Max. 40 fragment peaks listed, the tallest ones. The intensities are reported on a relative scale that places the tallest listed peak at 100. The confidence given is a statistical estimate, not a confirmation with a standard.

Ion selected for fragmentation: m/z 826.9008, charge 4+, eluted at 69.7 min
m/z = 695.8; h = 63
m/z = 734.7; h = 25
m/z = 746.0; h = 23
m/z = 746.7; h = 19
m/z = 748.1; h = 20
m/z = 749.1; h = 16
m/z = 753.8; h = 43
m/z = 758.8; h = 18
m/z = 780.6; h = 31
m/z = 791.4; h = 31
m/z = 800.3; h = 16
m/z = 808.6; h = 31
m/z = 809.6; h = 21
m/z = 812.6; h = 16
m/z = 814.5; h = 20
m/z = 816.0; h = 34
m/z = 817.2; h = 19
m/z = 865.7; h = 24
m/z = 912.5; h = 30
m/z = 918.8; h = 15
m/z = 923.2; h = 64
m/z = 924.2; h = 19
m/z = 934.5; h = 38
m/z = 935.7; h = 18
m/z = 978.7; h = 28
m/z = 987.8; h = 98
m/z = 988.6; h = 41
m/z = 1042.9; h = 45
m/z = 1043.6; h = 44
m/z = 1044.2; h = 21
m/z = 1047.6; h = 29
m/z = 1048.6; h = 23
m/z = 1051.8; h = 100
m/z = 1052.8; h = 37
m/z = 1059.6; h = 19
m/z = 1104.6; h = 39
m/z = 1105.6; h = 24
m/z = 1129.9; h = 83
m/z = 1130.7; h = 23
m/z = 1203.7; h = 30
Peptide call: M[+15.9949]EERADGELHSRFLHSEAFQAVC[+57.0215]VATGIK (confidence 90%)
Elemental formula: C141H222N42O46S2
Calculated monoisotopic mass: 3303.5765 Da
Bond coverage: 1 of 28
Protein match: p53 and DNA damage regulated 1, isoform CRA_a (Pdrg1, A6KHT0)
Location: 1-29
Residues whose order the peaks leave open: M1-E8, L9-K29
Fragment assignments: 791.4 (y21+++) | 934.5 (b8) | 753.8 (b19+++ or y20+++) | 1129.9 (y20++ or b19++) | 935.7 (b8 13C)

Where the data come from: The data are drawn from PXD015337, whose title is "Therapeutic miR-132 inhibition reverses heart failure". The sample was taken from Rattus norvegicus. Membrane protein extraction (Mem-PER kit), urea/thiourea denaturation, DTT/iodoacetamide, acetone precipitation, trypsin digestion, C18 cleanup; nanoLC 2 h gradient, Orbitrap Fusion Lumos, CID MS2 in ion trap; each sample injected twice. The sample: material: neonatal rat cardiomyocytes, membrane protein fraction. Proteins were cut into peptides with trypsin. Recorded on Orbitrap Fusion Lumos. Fragment tolerance: 0.5 m/z.